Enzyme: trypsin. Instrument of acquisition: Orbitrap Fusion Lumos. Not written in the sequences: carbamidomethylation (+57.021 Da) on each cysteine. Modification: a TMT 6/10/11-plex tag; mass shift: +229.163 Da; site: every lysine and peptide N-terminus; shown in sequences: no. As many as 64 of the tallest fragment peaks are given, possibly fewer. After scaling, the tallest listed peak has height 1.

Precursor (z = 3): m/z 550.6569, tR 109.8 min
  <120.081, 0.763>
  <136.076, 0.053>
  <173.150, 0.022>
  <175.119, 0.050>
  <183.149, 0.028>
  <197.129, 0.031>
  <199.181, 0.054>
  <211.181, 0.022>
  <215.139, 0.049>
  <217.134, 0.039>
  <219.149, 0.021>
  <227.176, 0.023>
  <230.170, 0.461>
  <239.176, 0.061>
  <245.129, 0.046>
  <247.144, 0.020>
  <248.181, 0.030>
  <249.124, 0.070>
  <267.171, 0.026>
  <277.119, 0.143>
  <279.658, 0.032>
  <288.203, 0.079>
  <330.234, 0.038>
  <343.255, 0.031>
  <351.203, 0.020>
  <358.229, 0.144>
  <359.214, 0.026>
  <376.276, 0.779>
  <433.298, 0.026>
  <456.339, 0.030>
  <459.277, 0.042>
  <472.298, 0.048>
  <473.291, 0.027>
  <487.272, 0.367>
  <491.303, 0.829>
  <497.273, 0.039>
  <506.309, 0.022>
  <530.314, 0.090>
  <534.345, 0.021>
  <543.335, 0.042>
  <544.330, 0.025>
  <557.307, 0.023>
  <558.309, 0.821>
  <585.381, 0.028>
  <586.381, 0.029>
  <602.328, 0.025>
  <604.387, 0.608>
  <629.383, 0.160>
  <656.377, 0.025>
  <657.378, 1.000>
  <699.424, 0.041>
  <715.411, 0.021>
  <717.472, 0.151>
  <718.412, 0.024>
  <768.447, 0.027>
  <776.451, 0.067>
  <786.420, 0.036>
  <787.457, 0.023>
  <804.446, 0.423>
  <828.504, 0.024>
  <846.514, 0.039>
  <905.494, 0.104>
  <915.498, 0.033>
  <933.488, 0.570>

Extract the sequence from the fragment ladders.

For the precursor at m/z 550.6569 in charge state 3+, the neutral mass is 1648.949 Da.

y ions: C-terminus first, starting mass water plus a proton (19.018):
y1 376.276: +357.258 = K(+229.16)
y2 491.303: +115.027 = D
y3 604.387: +113.084 = L/I
y4 717.472: +113.085 = L/I
y5 846.514: +129.042 = E
From the last y ion to the intact peptide (MH+): 803.44 = a gap of unknown composition

b ions: N-terminus first, starting mass one proton (1.007):
b1 358.229: +357.222 = Q with the terminal +229.16
b2 487.272: +129.043 = E
b3 558.309: +71.037 = A
b4 657.378: +99.069 = V
b5 804.446: +147.068 = F
b6 933.488: +129.042 = E

It matches QEAVFEILDK, which is 1648.944 Da by calculation. The masses do not tell L from I, so that choice is not read from the ladders.

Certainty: firm, 99%
Peak identities: b4+ 657.378, y2+ 491.303, b3+ 558.309, y1+ 376.276, F immonium 120.081, y3+ 604.387, b6+ 933.488, tag ion 230.170, b5+ 804.446, b2+ 487.272, a4+ 629.383, y4+ 717.472, b1+ 358.229, internal FE 277.119, a6+ 905.494, a3+ 530.314, internal FE-CO 249.124, a5+ 776.451, internal IL-CO 199.181, a2+ 459.277, y5+ 846.514, a1+ 330.234, y3-H2O+ 586.381, y2-H2O+ 473.291, y5-H2O+ 828.504, internal IL 227.176, internal VF-CO 219.149, internal VF 247.144